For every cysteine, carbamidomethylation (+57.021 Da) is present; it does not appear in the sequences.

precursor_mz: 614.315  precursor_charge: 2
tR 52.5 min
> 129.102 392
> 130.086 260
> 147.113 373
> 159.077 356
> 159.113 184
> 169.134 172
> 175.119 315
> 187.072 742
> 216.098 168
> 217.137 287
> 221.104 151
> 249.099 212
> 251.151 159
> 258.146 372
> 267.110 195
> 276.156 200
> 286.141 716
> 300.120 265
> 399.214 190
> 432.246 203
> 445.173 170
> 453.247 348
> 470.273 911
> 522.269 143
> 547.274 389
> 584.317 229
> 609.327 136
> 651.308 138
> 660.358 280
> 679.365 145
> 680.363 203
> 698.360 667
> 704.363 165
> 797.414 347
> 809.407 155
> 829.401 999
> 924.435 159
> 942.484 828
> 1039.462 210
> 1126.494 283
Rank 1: DAVLMNNPPTR (0.90)
Elemental formula: C51H86N16O17S | Calculated monoisotopic mass: 1226.6078 Da | Bond coverage: 7 of 10 | Protein match: GTPase Der (der, Q8RGV7) | Protein's organism: Fusobacterium nucleatum | Precursor neutral mass: 1226.615 Da | Order taken from the database: D1-A2, P8-T10
Assigned peaks: 159.077 a2, 175.119 y1, 187.072 b2, 258.146 a3, 286.141 b3, 453.247 y4-NH3, 470.273 y4, 584.317 y5, 698.360 y6, 829.401 y7, 942.484 y8

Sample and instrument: Material from Fusobacterium nucleatum subsp. nucleatum ATCC 23726 was analysed. The protease used was trypsin. Acquisition details: instrument Orbitrap Fusion, fragmentation HCD.